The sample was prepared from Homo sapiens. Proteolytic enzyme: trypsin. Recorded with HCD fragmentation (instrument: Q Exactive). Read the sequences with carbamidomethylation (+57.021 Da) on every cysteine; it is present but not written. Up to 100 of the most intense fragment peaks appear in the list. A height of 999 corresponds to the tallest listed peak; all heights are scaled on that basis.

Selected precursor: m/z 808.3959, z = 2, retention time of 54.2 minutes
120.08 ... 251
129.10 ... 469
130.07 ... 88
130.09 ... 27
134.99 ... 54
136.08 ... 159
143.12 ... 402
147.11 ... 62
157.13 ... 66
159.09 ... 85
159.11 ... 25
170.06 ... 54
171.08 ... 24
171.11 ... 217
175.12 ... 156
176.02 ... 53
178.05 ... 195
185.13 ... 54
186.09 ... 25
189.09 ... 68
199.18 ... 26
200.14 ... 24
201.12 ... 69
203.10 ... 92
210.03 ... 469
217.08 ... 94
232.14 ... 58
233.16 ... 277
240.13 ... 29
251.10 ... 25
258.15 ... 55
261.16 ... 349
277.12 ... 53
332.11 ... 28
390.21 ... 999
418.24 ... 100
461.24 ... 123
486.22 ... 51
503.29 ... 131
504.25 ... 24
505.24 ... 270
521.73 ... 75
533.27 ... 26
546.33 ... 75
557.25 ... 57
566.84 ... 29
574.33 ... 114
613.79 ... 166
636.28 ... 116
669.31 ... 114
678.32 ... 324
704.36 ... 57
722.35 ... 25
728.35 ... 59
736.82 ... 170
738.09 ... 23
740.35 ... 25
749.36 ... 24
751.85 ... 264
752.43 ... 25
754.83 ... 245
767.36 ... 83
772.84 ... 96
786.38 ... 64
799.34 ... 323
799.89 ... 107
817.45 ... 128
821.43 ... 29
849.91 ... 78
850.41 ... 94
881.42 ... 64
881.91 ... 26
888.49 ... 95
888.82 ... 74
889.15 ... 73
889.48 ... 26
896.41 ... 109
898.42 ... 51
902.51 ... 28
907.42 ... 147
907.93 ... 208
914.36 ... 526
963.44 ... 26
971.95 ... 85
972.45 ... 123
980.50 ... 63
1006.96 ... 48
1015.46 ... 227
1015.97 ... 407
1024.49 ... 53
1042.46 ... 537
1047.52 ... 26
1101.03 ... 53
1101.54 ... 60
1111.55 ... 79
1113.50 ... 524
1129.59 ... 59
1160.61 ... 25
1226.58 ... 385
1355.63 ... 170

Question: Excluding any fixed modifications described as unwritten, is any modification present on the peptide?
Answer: Yes. Present: deamidation on N10.

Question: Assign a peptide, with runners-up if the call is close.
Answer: LFELAKDYMN(deam)GTGR
Posterior probability: 0.85

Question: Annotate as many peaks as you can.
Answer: 390.21 [b3], 1042.46 [y9], 914.36 [y8], 1113.50 [y10], 1226.58 [b10], 261.16 [b2], 678.32 [y12^2+], 799.34 [y7], 233.16 [a2], 505.24 [y5], 751.85 [y13^2+], 120.08 [Imm-F], 1355.63 [y12], 613.79 [b10^2+], 136.08 [Imm-Y], 175.12 [y1], 503.29 [b4], 817.45 [b7], 461.24 [int(FELA)], 636.28 [y6], 574.33 [b5], 669.31 [y12-H2O^2+], 799.89 [prec-NH3^2+], 1111.55 [b9], 546.33 [a5], 521.73 [y9^2+], 157.13 [int(LA-CO)], 980.50 [b8], 232.14 [y2], 557.25 [y10^2+], 185.13 [int(LA)], 277.12 [int(FE)], 200.14 [int(AK)]

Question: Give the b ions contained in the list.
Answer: b2, b3, b4, b5, b7, b8, b9 and b10.

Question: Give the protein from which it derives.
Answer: Nicotinamide/nicotinic acid mononucleotide adenylyltransferase 1 (NMNAT1, Q9HAN9), residues 27 to 40.